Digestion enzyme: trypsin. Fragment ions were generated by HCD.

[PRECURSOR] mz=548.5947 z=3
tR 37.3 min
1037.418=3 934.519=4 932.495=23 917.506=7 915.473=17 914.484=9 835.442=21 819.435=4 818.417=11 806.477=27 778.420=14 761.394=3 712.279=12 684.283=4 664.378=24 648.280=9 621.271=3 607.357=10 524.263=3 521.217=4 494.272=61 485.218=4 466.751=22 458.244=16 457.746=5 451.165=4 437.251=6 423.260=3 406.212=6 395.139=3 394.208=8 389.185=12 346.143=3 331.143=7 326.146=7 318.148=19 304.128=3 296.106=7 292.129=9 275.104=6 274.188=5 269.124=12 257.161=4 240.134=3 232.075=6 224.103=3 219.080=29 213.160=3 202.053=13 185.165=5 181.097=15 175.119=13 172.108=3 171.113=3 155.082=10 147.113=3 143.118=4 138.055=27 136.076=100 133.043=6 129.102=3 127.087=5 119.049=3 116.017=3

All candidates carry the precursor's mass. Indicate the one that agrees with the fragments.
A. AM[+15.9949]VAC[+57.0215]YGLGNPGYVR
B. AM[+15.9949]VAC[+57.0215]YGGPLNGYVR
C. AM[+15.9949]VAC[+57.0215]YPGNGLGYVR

Answer: C (AM[+15.9949]VAC[+57.0215]YPGNGLGYVR).

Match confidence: 99%
Ions assigned: 133.04 -> immonium C(cam), 136.08 -> immonium Y, 143.12 -> int. VA-CO, 155.08 -> b2-CH4SO+, 171.11 -> int. VA, 175.12 -> y1+, 219.08 -> b2+, 232.08 -> int. AC[+57.0215], 257.16 -> y2-NH3+, 269.12 -> int. PGN, 274.19 -> y2+, 318.15 -> b3+, 326.15 -> int. PGNG, 331.14 -> int. VAC[+57.0215], 389.19 -> b4+, 395.14 -> int. AC[+57.0215]Y, 437.25 -> y3+, 466.75 -> y9++, 485.22 -> b5-CH4SO+, 494.27 -> y4+, 607.36 -> y5+, 648.28 -> b6-CH4SO+, 664.38 -> y6+, 684.28 -> a6+, 712.28 -> b6+, 761.39 -> y7-NH3+, 778.42 -> y7+, 818.42 -> y8-NH3+, 835.44 -> y8+, 915.47 -> y9-NH3+, 932.50 -> y9+, 1037.42 -> b10+